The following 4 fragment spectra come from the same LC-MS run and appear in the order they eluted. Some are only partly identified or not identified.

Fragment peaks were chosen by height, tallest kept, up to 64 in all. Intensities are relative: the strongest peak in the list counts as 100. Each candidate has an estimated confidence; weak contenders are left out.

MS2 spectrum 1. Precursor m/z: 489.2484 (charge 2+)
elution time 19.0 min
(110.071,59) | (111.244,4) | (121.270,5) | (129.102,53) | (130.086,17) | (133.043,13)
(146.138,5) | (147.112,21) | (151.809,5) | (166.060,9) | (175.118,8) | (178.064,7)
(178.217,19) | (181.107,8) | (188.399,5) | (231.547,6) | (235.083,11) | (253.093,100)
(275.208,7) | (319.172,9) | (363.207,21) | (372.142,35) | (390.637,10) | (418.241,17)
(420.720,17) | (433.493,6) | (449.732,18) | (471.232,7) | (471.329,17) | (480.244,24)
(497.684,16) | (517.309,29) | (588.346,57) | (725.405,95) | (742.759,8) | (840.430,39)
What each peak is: {"y1": 175.118, "y3": 319.172, "y4": 418.241, "y5": 517.309, "y6": 588.346, "y7": 725.405, "y7²⁺": 363.207, "y8": 840.430, "y8²⁺": 420.720, "b2": 253.093, "b2-H2O": 235.083, "b3-H2O": 372.142, "precursor-H2O²⁺": 480.244, "H immonium": 110.071}
Top hit: HDHAVVSGR - confident
Chemical formula: C40H64N16O13 | Monoisotopic mass: 976.4839 Da | Share of listed intensity explained: 66% | Bonds covered: 7 of 8 | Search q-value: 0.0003 | Cleavage: one end was not made by the enzyme

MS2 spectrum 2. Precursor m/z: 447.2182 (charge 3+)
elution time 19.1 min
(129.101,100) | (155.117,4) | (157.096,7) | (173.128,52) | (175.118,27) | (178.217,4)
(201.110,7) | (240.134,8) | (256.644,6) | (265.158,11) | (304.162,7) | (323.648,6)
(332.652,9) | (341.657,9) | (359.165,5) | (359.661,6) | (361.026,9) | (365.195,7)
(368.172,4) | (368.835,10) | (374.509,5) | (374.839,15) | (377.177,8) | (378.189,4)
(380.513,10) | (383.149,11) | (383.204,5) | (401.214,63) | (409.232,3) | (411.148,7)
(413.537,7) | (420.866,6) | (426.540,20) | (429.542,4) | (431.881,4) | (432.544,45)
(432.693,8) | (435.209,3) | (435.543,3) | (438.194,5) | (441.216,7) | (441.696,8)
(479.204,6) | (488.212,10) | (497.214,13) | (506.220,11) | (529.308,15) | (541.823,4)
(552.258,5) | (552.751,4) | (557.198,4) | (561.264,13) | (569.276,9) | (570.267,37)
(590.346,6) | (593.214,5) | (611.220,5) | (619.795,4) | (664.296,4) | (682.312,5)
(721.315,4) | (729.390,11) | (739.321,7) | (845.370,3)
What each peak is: {"y1": 175.118, "y2": 304.162, "y3": 401.214, "y3²⁺": 201.110, "y4": 529.308, "y4²⁺": 265.158, "y5": 682.312, "y5²⁺": 341.657, "y6²⁺": 377.177, "y7²⁺": 441.696, "y8²⁺": 506.220, "y9²⁺": 570.267, "y9³⁺": 380.513, "y10²⁺": 619.795, "y10³⁺": 413.537, "y3-H2O": 383.204, "y4-NH3²⁺": 256.644, "y5-H2O": 664.296, "y5-H2O²⁺": 332.652, "y6-H2O²⁺": 368.172, "y7-H2O²⁺": 432.693, "y8-H2O²⁺": 497.214, "y9-H2O²⁺": 561.264, "a2": 173.128, "precursor-H2O³⁺": 441.216}
Top hit: TVKEEAEKPER plus an aluminium ion in place of three protons (+23.958 Da), site not determined - fairly confident

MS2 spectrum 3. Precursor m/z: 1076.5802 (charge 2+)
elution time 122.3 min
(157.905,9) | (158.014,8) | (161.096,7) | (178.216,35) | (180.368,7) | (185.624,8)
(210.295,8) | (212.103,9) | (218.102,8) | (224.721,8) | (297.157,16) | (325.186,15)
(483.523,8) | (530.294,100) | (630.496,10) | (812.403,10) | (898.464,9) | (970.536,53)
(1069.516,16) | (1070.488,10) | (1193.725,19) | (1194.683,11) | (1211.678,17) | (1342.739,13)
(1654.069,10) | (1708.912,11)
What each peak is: {"y5": 530.294, "y9": 970.536, "y12": 1211.678, "y13": 1342.739, "y17-H2O²⁺": 898.464, "int PAQ": 297.157}
Top hit: VAAPN[+0.9840]LSRMGAIPVMIPAQSK - tentative

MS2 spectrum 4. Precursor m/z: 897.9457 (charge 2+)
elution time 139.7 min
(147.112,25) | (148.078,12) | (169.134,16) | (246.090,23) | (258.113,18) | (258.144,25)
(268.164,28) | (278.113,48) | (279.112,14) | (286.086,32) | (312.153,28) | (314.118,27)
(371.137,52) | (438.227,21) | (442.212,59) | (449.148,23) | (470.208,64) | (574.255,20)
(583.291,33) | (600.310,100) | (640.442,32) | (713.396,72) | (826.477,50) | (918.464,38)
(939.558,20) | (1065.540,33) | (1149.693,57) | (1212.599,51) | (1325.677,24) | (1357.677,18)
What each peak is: {"y1": 147.112, "y3": 438.227, "y7": 918.464, "y8": 1065.540, "y9": 1212.599, "y10": 1325.677, "b3": 314.118, "b4": 371.137, "b5": 470.208, "b6": 583.291, "b12": 1357.677, "y2-NH3": 258.144, "a5": 442.212}
Top hit: C[+39.9949]IGGVIFFHETLYQK - leaning

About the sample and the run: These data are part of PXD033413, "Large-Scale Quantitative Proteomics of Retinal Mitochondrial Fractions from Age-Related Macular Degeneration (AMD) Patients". Derived from Homo sapiens. Experimental condition: material: retinal pigment epithelium, organelle-enriched fraction; clinical group: early AMD (Minnesota Grading System stage 2). Cleaved with trypsin. Instrument used: Orbitrap Fusion Lumos.